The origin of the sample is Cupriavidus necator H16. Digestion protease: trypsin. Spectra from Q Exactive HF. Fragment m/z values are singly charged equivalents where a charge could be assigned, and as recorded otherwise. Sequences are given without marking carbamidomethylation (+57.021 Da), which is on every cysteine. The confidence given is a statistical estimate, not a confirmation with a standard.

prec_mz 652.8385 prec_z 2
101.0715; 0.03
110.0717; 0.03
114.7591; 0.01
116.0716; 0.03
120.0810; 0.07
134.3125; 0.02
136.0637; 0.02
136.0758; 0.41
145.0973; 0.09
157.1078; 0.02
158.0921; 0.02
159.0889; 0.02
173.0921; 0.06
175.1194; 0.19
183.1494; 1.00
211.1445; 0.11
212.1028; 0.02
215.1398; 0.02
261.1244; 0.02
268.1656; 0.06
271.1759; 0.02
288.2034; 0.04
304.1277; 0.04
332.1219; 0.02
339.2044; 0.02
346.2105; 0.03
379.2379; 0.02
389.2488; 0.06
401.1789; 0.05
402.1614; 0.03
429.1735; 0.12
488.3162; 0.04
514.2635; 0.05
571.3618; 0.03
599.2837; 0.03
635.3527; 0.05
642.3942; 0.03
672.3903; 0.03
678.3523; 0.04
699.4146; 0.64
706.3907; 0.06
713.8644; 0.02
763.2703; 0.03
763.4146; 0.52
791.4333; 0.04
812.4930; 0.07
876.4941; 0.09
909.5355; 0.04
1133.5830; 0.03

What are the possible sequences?
(-17.03)-QGYPIGAM(+15.99)VTLR [0.99]

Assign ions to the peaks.
Imm-Q = 101.0715 | Imm-Y = 136.0758 | y1-H2O = 157.1078 | y1-NH3 = 158.0921 | y1 = 175.1194 | PIG internal = 268.1656 | y2-NH3 = 271.1759 | y2 = 288.2034 | a3 = 304.1277 | b3 = 332.1219 | PIGA internal = 339.2044 | y3 = 389.2488 | a4 = 401.1789 | b4 = 429.1735 | y4 = 488.3162 | b6 = 599.2837 | y5 = 635.3527 | y6-CH4SO = 642.3942 | y7-CH4SO = 699.4146 | y6 = 706.3907 | y7 = 763.4146 | y8-CH4SO = 812.4930 | y8 = 876.4941